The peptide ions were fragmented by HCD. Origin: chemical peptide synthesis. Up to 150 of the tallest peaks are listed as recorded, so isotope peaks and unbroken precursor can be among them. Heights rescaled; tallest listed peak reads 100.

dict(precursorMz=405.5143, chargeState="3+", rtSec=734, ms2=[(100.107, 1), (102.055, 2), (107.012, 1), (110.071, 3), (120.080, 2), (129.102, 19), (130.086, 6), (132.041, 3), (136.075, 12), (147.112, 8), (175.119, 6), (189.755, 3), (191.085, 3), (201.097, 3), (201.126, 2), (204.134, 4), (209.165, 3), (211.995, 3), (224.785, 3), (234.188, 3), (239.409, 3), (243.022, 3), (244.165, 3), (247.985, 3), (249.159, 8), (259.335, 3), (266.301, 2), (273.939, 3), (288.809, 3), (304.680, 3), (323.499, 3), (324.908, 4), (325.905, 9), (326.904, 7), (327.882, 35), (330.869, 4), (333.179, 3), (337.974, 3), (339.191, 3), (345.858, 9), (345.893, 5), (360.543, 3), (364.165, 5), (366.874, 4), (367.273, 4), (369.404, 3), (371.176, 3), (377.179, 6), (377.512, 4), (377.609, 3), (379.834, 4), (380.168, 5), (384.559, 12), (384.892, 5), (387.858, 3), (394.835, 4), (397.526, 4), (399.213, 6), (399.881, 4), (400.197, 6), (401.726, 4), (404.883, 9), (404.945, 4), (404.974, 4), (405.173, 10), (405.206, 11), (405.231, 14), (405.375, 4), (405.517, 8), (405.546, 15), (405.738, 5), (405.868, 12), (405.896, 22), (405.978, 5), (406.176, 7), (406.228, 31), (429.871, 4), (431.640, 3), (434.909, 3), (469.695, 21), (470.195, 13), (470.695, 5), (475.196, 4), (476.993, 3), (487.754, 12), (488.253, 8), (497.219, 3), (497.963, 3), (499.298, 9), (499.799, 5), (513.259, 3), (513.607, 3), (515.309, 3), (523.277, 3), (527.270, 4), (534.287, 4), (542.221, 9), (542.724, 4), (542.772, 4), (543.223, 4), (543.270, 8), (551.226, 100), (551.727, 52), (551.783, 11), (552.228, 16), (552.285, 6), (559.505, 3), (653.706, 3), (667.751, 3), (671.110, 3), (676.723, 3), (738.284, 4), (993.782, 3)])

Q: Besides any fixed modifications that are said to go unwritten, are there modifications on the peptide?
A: Yes, the peptide has carbamidomethylation on C4 and carbamidomethylation on C7.

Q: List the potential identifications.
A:
  LYRC(+57.02)EEC(+57.02)GK [99%]

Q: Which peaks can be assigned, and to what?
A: 147.112 -> y1 | 204.134 -> y2 | 364.165 -> y3 | 469.695 -> y7++ | 551.226 -> y8++ | 129.102 -> y1-H2O | 130.086 -> y1-NH3 | 475.196 -> y4-H2O | 542.221 -> y8-H2O++ | 249.159 -> a2 | 405.517 -> p+++ | 102.055 -> E immonium | 136.075 -> Y immonium | 470.195 -> y7++ M+1 | 470.695 -> y7++ M+2 | 542.724 -> y8-H2O++ M+1 | 543.223 -> y8-H2O++ M+2 | 551.727 -> y8++ M+1 | 552.228 -> y8++ M+2

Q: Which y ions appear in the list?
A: y1, y2, y3, y7 and y8.

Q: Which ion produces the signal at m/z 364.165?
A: m/z 364.165: y3, the last 3 residues (CGK), charge 1+.

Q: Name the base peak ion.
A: That's y8++ at m/z 551.226, in other words the last 8 residues (YRCEECGK), charge 2+.